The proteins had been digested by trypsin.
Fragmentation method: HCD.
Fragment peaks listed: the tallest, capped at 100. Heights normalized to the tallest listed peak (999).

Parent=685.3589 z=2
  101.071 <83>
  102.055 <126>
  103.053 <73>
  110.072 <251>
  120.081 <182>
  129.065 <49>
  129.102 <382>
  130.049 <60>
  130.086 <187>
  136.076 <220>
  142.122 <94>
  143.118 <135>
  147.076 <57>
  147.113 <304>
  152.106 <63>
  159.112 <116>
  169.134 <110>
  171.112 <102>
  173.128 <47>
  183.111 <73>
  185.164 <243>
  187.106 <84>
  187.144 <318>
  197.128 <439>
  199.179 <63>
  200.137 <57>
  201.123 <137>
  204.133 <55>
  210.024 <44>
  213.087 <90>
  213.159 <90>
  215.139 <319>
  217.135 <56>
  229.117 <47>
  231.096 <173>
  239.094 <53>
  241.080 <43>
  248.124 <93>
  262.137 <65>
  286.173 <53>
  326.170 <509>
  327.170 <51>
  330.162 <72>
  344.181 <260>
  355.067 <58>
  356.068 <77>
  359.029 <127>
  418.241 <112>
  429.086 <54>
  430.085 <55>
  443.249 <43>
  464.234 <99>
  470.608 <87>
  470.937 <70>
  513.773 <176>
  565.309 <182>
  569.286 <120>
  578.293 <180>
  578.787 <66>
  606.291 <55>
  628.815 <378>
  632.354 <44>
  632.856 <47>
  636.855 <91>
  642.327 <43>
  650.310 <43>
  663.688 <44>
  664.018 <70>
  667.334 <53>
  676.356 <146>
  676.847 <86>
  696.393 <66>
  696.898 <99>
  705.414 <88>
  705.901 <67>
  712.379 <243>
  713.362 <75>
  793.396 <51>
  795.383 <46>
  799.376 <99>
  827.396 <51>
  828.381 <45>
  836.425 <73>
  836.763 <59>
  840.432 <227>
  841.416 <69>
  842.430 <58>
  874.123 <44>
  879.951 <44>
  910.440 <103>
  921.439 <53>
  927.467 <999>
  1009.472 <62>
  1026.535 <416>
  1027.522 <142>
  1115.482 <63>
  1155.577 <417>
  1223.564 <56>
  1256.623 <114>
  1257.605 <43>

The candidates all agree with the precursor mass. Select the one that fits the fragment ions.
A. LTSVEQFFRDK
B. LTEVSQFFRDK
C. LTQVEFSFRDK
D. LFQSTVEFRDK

Answer: B, LTEVSQFFRDK. The b and y ion matches total 11 for A, 17 for B, 10 for C and 7 for D.

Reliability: confident
Peak assignments:
927.467 → y7
326.170 → b3-H2O
197.128 → b2-H2O
1155.577 → y9
1026.535 → y8
129.102 → y1-H2O
628.815 → y10 2+
215.139 → b2
187.144 → a2
147.113 → y1
344.181 → b3
712.379 → y5
840.432 → y6
130.086 → y1-NH3
120.081 → imm(F)
565.309 → y4
578.293 → y9 2+
513.773 → y8 2+
231.096 → int(TE)
676.356 → prec-H2O 2+
201.123 → int(EV-CO)
102.055 → imm(E)
569.286 → y9-H2O 2+
159.112 → int(VS-CO)
1256.623 → y10
418.241 → y3
910.440 → y7-NH3
464.234 → y7 2+
213.087 → int(TE-H2O)
676.847 → prec-NH3 2+
187.106 → int(VS)
101.071 → imm(Q)
262.137 → y2
229.117 → int(EV)
443.249 → b4